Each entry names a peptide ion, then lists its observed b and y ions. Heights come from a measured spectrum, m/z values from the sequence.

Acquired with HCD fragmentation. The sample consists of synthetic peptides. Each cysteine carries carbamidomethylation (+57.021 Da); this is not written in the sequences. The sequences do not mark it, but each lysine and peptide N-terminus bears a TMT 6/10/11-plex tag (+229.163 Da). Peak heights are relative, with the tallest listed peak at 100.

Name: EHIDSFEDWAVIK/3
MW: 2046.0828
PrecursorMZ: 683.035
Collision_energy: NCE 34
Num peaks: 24
305.182 1 b3++
359.213 3 b1+
362.695 14 b4++
376.276 54 y1+
406.211 22 b5++
479.745 6 b6++
489.360 89 y2+
496.272 13 b2+
544.267 18 b7++
588.428 66 y3+
601.780 100 b8++
609.356 11 b3+
659.465 43 y4+
694.820 16 b9++
724.383 14 b4+
730.338 22 b10++
811.415 7 b5+
845.545 7 y5+
958.483 4 b6+
960.572 5 y6+
1087.526 6 b7+
1089.614 2 y7+
1202.553 25 b8+
1459.669 1 b10+

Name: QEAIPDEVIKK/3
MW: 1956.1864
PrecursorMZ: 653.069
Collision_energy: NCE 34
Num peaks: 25
358.229 26 b1+
367.270 8 y2++
376.276 23 y1+
423.812 15 y3++
473.347 25 y4++
487.271 32 b2+
537.868 100 y5++
558.308 49 b3+
595.381 2 y6++
643.908 98 y7++
671.393 68 b4+
700.450 11 y8++
733.534 12 y2+
735.968 12 y9++
791.466 11 b10++
800.490 18 y10++
846.618 8 y3+
883.472 23 b6+
945.686 2 y4+
1012.515 7 b7+
1074.729 2 y5+
1111.583 2 b8+
1189.756 1 y6+
1224.667 1 b9+
1286.808 13 y7+

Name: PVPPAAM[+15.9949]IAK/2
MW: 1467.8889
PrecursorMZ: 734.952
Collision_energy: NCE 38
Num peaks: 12
327.223 6 b1+
376.276 16 y1+
426.291 100 b2+
447.313 16 y2+
473.783 2 y7++
522.310 11 y8++
560.397 7 y3+
691.434 3 b5+
707.432 1 y4+
762.471 4 b6+
946.559 2 y7+
1043.612 9 y8+

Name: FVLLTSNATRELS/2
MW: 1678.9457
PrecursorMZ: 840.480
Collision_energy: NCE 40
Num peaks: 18
106.050 2 y1+
377.239 100 b1+
476.307 69 b2+
504.278 5 y4+
589.391 60 b3+
605.325 5 y5+
666.896 7 b10++
676.362 4 y6+
702.475 35 b4+
731.417 7 b11++
803.523 13 b5+
877.437 8 y8+
978.485 13 y9+
1004.598 9 b7+
1075.635 6 b8+
1091.569 16 y10+
1204.653 14 y11+
1303.722 10 y12+

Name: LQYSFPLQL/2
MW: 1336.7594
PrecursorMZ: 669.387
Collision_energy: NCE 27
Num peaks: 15
132.102 1 y1+
260.160 24 y2+
343.254 1 b1+
373.245 2 y3+
470.297 31 y4+
471.313 7 b2+
617.366 2 y5+
634.376 4 b3+
704.398 2 y6+
721.408 17 b4+
867.461 4 y7+
868.477 100 b5+
965.529 2 b6+
1078.613 33 b7+
1206.672 1 b8+

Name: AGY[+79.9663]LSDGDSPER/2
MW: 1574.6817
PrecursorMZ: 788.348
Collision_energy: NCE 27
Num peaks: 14
175.119 21 y1+
301.207 9 b1+
401.214 12 y3+
488.246 100 y4+
601.258 5 b3+
660.295 88 y6+
714.343 7 b4+
775.322 11 y7+
916.401 72 b6+
973.423 6 b7+
1088.450 84 b8+
1175.482 12 b9+
1275.489 7 y11+
1401.577 9 b11+

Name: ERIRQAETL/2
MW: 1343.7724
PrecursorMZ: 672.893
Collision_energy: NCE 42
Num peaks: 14
132.102 41 y1+
233.150 79 y2+
359.213 49 b1+
392.753 46 b4++
456.782 34 b5++
492.301 23 b6++
493.791 20 y8++
515.314 26 b2+
556.822 100 b7++
607.346 39 b8++
628.398 26 b3+
717.389 36 y6+
830.473 34 y7+
986.574 20 y8+

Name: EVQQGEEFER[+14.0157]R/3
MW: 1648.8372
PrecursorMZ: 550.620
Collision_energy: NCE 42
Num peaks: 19
173.121 66 y2++
175.119 75 y1+
311.177 20 y4++
345.236 11 y2+
359.213 77 b1+
375.698 15 y5++
458.281 100 b2+
468.730 5 y7++
586.340 66 b3+
596.789 4 y9++
621.347 4 y4+
646.323 12 y10++
714.398 10 b4+
750.389 3 y5+
771.420 12 b5+
900.462 9 b6+
1029.505 6 b7+
1176.573 4 b8+
1305.616 4 b9+

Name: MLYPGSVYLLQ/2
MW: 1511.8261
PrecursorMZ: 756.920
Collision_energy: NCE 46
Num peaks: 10
147.076 29 y1+
260.160 8 y2+
361.211 43 b1+
474.295 72 b2+
637.358 100 b3+
734.411 2 b4+
791.432 19 b5+
878.464 35 b6+
977.533 8 b7+
1140.596 1 b8+

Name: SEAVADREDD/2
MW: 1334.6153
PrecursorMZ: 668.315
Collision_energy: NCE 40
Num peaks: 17
134.045 14 y1+
249.072 13 y2+
317.202 28 b1+
378.114 4 y3+
446.245 53 b2+
479.761 27 b7++
517.282 100 b3+
534.215 80 y4+
544.283 12 b8++
601.796 76 b9++
616.350 95 b4+
649.242 5 y5+
687.387 38 b5+
720.279 16 y6+
802.414 65 b6+
890.385 31 y8+
1019.428 10 y9+

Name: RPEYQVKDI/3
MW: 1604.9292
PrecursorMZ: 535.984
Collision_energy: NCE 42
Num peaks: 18
132.102 15 y1+
193.639 14 b1++
247.129 15 y2+
306.687 77 b3++
386.271 58 b1+
388.219 17 b4++
452.248 97 b5++
501.782 23 b6++
604.387 100 y3+
610.840 8 y8++
612.367 20 b3+
703.455 51 y4+
775.430 17 b4+
831.514 14 y5+
903.489 29 b5+
994.577 12 y6+
1002.557 25 b6+
1220.672 6 y8+

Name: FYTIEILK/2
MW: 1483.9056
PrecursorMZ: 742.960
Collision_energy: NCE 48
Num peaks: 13
376.276 68 y1+
377.239 100 b1+
489.360 42 y2+
540.302 72 b2+
602.444 17 y3+
641.350 86 b3+
731.486 15 y4+
754.434 30 b4+
844.570 6 y5+
883.476 57 b5+
945.618 4 y6+
996.560 6 b6+
1108.682 3 y7+

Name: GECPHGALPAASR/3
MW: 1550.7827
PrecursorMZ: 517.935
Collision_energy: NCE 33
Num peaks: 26
175.119 9 y1+
251.143 5 y5++
262.151 1 y2+
333.188 2 y3+
404.225 3 y4+
405.692 53 b5++
416.234 11 b2+
434.203 74 b6++
440.243 7 y9++
469.721 100 b7++
488.770 4 y10++
501.278 86 y5+
526.263 46 b8++
568.785 2 y11++
574.790 1 b9++
576.265 40 b3+
610.308 6 b10++
614.362 16 y6+
645.827 2 b11++
673.318 2 b4+
685.399 14 y7+
689.343 2 b12++
742.421 57 y8+
879.480 6 y9+
976.532 1 y10+
1051.519 1 b8+

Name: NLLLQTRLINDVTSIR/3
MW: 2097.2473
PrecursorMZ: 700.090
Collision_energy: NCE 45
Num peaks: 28
175.119 86 y1+
288.203 11 y2+
344.213 58 b1+
375.235 8 y3+
457.297 87 b2+
459.256 6 y8++
476.283 12 y4+
534.840 13 b7++
570.381 100 b3+
575.351 70 y5+
591.382 7 b8++
593.849 2 y10++
647.924 5 b9++
683.465 46 b4+
690.378 9 y6+
704.945 12 b10++
762.459 78 b11++
764.944 3 y13++
804.421 25 y7+
811.524 21 b5+
811.993 4 b12++
862.517 3 b13++
878.028 2 y15++
912.572 7 b6+
917.505 20 y8+
962.575 3 b15++
1030.589 20 y9+
1523.911 2 b11+